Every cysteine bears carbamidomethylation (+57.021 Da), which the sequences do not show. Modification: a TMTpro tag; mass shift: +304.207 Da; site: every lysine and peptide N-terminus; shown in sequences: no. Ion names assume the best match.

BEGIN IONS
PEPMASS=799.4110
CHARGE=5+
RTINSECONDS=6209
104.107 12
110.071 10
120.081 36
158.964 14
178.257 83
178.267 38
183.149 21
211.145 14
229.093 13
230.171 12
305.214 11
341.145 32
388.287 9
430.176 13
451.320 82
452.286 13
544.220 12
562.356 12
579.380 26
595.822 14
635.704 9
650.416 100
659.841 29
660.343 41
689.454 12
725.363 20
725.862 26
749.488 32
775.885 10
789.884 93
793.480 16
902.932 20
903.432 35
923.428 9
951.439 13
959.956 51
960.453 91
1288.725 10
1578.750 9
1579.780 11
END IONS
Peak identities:
y1 451.320
y2 579.380
y3 650.416
y4 749.488
b1 452.286
b4 793.480
b9^2+ 725.363
b10 1578.750
b10^2+ 789.884
b12^2+ 902.932
b13^2+ 959.956
y2-NH3 562.356
b13-NH3^2+ 951.439
int PL-CO 183.149
int PL 211.145
int NN 229.093
int PEN 341.145
int PSMN 430.176
int PSMNN 544.220
imm H 110.071
imm F 120.081
cleaved tag 305.214
b9^2+ isotope 725.862
b12^2+ isotope 903.432
b13^2+ isotope 960.453
Match: FILDGWHEM[Oxidation]EPENPLFQPSPSMNNLVAQK
Confidence: 0.80
Next best: FILDGW[Oxidation]HEMEPENPLFQPSPSMNNLVAQK - 0.05
Positional isomers that this scan does not fully resolve.
Protein: Hydroxyacyl-coenzyme A dehydrogenase, mitochondrial (Hadh, Q61425)
Position in protein: 272-300

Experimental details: Taxonomy: Mus musculus. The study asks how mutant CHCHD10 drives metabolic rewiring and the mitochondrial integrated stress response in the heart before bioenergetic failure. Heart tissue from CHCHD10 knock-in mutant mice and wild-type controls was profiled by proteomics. Experimental condition: material: heart. The sample was digested using trypsin. Spectra were recorded on Orbitrap Fusion Lumos using HCD fragmentation.